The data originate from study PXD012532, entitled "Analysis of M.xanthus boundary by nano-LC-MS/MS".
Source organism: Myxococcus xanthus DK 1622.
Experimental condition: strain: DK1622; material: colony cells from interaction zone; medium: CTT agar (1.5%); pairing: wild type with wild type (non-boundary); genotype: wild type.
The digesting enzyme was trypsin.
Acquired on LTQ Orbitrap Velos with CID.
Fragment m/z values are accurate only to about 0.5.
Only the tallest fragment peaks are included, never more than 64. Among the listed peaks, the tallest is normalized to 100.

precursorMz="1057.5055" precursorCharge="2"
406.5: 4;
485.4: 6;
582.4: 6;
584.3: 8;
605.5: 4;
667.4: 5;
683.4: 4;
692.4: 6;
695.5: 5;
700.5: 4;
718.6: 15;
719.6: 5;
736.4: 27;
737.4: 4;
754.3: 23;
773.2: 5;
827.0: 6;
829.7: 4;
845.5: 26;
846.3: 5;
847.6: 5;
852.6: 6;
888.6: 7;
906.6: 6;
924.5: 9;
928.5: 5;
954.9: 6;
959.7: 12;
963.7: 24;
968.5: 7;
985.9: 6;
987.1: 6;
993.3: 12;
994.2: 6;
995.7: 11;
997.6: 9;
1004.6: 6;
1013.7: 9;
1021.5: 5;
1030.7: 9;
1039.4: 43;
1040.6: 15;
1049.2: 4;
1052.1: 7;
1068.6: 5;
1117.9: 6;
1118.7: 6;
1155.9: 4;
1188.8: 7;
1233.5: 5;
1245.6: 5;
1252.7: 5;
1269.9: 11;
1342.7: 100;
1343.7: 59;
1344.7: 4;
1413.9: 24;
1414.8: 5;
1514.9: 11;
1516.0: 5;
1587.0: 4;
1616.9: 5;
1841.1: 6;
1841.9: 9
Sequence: STPAATATAPGASANPQTEDQK
Reliability: 99%
Formula: C86H140N26O36
Monoisotopic mass: 2112.9924 Da
Error: +1.9 ppm
Cleavages seen: 10 of 21
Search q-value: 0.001
From protein: Peptidyl-prolyl cis-trans isomerase (MXAN_7110, Q1CWK0)
Position in protein: 24-45
Observed mass: 2112.996 Da
Specificity: one end was not made by the enzyme
Order not shown by the fragments: S1-T2, P3-A7, P16-K22
Interpreted peaks: 582.4 = b7-H2O, 683.4 = b8-H2O, 754.3 = b9-H2O, 845.5 = y7, 846.3 = y7 isotope, 959.7 = y8, 963.7 = y20(2+), 997.6 = b12, 1013.7 = y9-NH3, 1030.7 = y9, 1117.9 = y10, 1155.9 = b14, 1188.8 = y11, 1245.6 = y12, 1252.7 = b15-NH3, 1269.9 = b15, 1342.7 = y13, 1343.7 = y13 isotope, 1413.9 = y14, 1414.8 = y14 isotope, 1514.9 = y15, 1516.0 = y15 isotope